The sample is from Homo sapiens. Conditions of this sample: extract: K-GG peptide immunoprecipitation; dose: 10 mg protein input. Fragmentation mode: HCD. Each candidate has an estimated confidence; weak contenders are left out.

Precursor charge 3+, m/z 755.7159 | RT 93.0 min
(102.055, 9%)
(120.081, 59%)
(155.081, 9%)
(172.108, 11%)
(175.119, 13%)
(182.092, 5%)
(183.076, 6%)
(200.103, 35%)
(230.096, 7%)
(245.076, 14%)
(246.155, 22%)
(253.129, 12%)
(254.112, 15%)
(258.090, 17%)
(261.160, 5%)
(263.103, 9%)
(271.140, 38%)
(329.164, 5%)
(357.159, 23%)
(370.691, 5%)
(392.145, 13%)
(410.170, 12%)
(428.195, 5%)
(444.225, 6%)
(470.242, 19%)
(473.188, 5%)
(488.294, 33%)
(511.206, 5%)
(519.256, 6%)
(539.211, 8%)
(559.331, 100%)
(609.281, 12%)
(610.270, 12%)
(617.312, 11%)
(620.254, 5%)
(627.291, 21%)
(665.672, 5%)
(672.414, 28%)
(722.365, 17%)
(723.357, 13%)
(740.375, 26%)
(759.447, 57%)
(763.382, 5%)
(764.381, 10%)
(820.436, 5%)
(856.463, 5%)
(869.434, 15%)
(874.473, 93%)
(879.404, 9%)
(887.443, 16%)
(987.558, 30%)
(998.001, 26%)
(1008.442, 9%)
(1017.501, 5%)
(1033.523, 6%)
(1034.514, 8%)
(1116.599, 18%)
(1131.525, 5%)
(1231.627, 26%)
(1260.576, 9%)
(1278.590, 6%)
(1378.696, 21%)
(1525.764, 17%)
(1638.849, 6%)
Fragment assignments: y5 = 488.294, y6 = 559.331, y7 = 672.414, y8 = 759.447, y9 = 874.473, y10 = 987.558, y11 = 1116.599, y12 = 1231.627, y13 = 1378.696, y14 = 1525.764, y14(2+) = 763.382, y15 = 1638.849, y18(2+) = 998.001, y18(3+) = 665.672, y19(2+) = 1033.523, b2 = 200.103, b3 = 271.140, b6 = 627.291, b7 = 740.375, b8 = 887.443, b9 = 1034.514, b11 = 1278.590, y9-H2O = 856.463, b2-H2O = 182.092, b2-NH3 = 183.076, b3-H2O = 253.129, b3-NH3 = 254.112, b6-H2O = 609.281, b6-NH3 = 610.270, b7-H2O = 722.365, b8-H2O = 869.434, b10-H2O = 1131.525, b11-H2O = 1260.576, a2 = 172.108, internal PC(+57.02)-CO = 230.096, internal DE = 245.076, internal PC(+57.02) = 258.090, internal LF = 261.160, internal FD = 263.103, internal PC(+57.02)V = 357.159, internal FDE = 392.145, internal FFD = 410.170, internal APC(+57.02)V = 428.195, internal PC(+57.02)VL = 470.242, internal DELD = 473.188, internal FFDE = 539.211, internal PC(+57.02)VLF = 617.312, internal PC(+57.02)VLFF = 764.381, immonium E = 102.055, immonium F = 120.081
Matches:
#1 QAAPC(+57.02)VLFFDELDSIAKARGG | 99%
Theoretical neutral mass: 2264.1260 Da | Precursor mass error: -0.0 ppm | Share of listed intensity explained: 89% | Bond coverage: 13 of 20 | Species: Homo sapiens | Order taken from the database: Q1-A2, P4-V6, K17-G21